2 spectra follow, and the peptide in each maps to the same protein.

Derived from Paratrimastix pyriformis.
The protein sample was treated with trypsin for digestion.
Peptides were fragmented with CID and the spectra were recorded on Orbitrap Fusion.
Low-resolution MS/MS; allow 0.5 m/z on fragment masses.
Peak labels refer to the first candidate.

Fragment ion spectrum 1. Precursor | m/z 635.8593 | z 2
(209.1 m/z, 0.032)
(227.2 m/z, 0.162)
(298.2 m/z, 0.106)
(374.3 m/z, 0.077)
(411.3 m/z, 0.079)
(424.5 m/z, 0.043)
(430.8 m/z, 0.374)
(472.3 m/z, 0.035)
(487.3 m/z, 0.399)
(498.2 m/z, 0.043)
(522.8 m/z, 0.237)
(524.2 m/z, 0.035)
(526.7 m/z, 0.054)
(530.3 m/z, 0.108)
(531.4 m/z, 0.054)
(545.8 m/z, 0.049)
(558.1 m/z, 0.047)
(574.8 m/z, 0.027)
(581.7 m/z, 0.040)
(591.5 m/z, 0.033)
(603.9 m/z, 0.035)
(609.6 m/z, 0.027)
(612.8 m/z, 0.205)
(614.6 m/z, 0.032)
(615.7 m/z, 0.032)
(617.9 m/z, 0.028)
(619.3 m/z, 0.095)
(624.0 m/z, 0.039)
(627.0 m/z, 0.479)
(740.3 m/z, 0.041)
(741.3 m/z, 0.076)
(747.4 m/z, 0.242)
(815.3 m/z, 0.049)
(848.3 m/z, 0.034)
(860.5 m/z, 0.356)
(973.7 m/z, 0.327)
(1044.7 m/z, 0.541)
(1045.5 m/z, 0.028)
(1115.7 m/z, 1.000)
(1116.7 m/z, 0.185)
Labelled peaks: {"227.2": "y2", "298.2": "y3", "411.3": "y4", "524.2": "y5", "472.3": "b3", "619.3": "b4", "747.4": "b5", "860.5": "b6", "973.7": "b7", "1044.7": "b8", "1115.7": "b9", "209.1": "y2-H2O", "591.5": "a4", "627.0": "parent-H2O^2", "1045.5": "b8+i", "1116.7": "b9+i"}
Likeliest peptide: [+229.1629]-NAGFQLLAAH (0.99)

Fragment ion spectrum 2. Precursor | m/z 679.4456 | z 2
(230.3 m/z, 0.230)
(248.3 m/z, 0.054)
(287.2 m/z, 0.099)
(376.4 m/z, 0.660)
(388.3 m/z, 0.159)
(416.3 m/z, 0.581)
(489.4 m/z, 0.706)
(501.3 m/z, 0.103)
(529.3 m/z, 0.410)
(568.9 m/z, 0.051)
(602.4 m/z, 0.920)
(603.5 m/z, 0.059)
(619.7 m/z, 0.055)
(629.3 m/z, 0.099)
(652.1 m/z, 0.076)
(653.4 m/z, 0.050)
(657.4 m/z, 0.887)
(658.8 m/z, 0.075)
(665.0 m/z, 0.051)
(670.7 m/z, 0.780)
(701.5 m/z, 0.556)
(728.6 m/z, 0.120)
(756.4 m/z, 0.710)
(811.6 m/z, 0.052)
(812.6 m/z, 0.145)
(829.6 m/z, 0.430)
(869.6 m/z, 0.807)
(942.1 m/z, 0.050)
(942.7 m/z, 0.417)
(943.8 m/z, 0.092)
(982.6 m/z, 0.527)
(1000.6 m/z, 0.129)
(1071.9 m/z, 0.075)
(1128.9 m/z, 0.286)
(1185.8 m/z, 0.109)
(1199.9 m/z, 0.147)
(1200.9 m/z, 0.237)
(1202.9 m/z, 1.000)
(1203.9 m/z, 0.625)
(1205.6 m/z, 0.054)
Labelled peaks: {"376.4": "y1", "489.4": "y2", "602.4": "y3", "701.5": "y4", "829.6": "y5", "942.7": "y6", "287.2": "b1", "416.3": "b2", "529.3": "b3", "657.4": "b4", "756.4": "b5", "869.6": "b6", "982.6": "b7", "811.6": "y5-H2O", "812.6": "y5-NH3", "388.3": "a2", "501.3": "a3", "629.3": "a4", "670.7": "parent-H2O^2", "603.5": "y3+i", "943.8": "y6+i"}
Likeliest peptide: [+229.1629]-GELQVLLK[+229.1629] (0.99)

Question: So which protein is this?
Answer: arginine--tRNA ligase (PAPYR_3916, A0ABQ8UKX4).

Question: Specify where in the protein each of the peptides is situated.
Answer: NAGFQLLAAH (98-107), GELQVLLK (212-219).

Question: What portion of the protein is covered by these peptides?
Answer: Sequence coverage: 18/729 residues, 2%.